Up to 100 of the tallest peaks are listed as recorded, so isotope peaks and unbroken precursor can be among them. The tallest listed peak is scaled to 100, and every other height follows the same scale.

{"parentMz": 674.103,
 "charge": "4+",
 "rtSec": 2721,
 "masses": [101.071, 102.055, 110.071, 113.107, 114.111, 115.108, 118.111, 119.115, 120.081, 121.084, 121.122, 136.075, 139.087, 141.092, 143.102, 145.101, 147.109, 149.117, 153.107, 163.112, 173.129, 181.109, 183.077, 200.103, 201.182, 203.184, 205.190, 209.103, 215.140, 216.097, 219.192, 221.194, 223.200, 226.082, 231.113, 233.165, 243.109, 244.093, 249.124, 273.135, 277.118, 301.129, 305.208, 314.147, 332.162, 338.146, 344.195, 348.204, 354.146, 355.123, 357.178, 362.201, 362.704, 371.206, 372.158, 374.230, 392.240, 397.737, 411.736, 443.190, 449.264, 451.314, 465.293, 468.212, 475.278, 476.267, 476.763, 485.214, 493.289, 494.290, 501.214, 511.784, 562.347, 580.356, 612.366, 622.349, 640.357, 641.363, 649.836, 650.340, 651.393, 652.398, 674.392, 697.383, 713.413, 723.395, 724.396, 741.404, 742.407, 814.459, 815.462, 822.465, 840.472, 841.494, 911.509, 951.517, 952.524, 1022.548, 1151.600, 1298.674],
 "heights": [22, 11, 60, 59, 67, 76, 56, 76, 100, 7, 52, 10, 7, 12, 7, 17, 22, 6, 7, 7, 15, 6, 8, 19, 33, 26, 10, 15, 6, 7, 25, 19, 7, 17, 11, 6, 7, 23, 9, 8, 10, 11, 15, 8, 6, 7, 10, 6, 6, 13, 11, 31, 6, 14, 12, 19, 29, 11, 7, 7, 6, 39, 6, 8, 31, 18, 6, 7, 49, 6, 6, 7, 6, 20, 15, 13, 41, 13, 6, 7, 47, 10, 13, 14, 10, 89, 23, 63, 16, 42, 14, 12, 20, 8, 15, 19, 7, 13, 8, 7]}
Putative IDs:
* [iTRAQ8plex]-STFTVAQNELFEAHYAEK[iTRAQ8plex]: very high, 99%
Modifications: an iTRAQ 8-plex tag on the N-terminus and an iTRAQ 8-plex tag on K18 | Chemical formula: C108[13C]14H185N29[15N]2O37 | Matched intensity: 72% | Backbone bonds with an ion: 14 of 17 | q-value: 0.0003 | Protein match: Sulfotransferase (LOC102183750, A0A452F929) | Location: 266-283 | Observed mass: 2692.383 Da
Matched peaks:
mz,ion
451.314,y1 +K[iTRAQ8plex]
580.356,y2 +E
651.393,y3 +A
814.459,y4 +Y
951.517,y5 +H
476.267,y5^2
1022.548,y6 +A
511.784,y6^2
1151.600,y7 +E
1298.674,y8 +F
649.836,y8^2
392.240,b1 +[iTRAQ8plex]-S
493.289,b2 +T
640.357,b3 +F
741.404,b4 +T
840.472,b5 +V
911.509,b6 +A
562.347,y2-H2O
697.383,y9-H2O^2
475.278,b2-H2O
622.349,b3-H2O
723.395,b4-H2O
822.465,b5-H2O
465.293,a2
612.366,a3
713.413,a4
181.109,internal AH-CO
200.103,internal AQ
209.103,internal AH
216.097,internal NE-CO
226.082,internal NE-H2O
231.113,internal TF-H2O
243.109,internal QN
244.093,internal NE
249.124,internal TF
273.135,internal HY-CO
277.118,internal FE
301.129,internal HY
314.147,internal AQN
338.146,internal EAH
357.178,internal NEL
485.214,internal FEAH
101.071,Q immonium
102.055,E immonium
110.071,H immonium
136.075,Y immonium
113.107,reporter ion
114.111,reporter ion
115.108,reporter ion
118.111,reporter ion
119.115,reporter ion
121.122,reporter ion
494.290,b2 iso1
641.363,b3 iso1
650.340,y8^2 iso1
652.398,y3 iso1
724.396,b4-H2O iso1
742.407,b4 iso1
815.462,y4 iso1
952.524,y5 iso1

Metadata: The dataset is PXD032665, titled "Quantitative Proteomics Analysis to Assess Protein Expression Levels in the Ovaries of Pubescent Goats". The sample material stems from Capra hircus. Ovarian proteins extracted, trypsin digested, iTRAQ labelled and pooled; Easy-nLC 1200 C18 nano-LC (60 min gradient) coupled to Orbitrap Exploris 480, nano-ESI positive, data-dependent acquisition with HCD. Sample conditions: strain: Anhui white goat; material: ovary; itraq mix: prepubertal and pubertal ovaries. Digest: trypsin.